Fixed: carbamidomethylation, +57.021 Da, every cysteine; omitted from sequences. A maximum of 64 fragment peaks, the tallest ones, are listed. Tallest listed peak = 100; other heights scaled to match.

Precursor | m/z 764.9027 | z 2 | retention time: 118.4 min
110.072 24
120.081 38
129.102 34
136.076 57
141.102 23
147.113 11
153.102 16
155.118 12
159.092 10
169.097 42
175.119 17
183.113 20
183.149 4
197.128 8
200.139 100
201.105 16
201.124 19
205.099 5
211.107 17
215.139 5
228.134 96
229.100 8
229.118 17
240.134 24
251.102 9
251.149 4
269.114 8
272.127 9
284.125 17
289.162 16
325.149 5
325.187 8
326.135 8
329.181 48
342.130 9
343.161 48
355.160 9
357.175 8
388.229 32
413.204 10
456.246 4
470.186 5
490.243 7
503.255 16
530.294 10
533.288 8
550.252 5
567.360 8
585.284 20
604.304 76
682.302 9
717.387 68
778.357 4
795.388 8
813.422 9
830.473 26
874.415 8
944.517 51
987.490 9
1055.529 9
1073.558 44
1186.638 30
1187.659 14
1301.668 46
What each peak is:
y1: 175.12
y2: 289.16
y3: 388.23
y4: 503.26
y5: 604.30
y6: 717.39
y7: 830.47
y8: 944.52
y9: 1073.56
y10: 1186.64
y11: 1301.67
b2: 228.13
b3: 343.16
b4: 456.25
b5: 585.28
b2-17: 211.11
b3-18: 325.15
b3-17: 326.14
b6-17: 682.30
b7-17: 795.39
a2: 200.14
IT-18 internal: 197.13
LD-28 internal: 201.12
IT internal: 215.14
LD internal: 229.12
LEN internal: 357.18
Proposed peptides:
- NLDLENLITDVNR [99%]
Mods: none | Elemental formula: C64H109N19O24 | Theoretical neutral mass: 1527.7893 Da | Intensity explained: 58% | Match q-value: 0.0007 | From protein: Coatomer subunit gamma (NEMVEDRAFT_v1g186367, A7S6Q5) | Protein positions: 326-338 | Species: Nematostella vectensis | Peptide ends: one end was not made by the enzyme | Stretches of unproven order: N1-L2

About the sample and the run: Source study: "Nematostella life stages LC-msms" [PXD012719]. Organism of origin: Nematostella vectensis. For digestion, trypsin was used. Tandem mass spectra were obtained on Q Exactive by means of HCD fragmentation.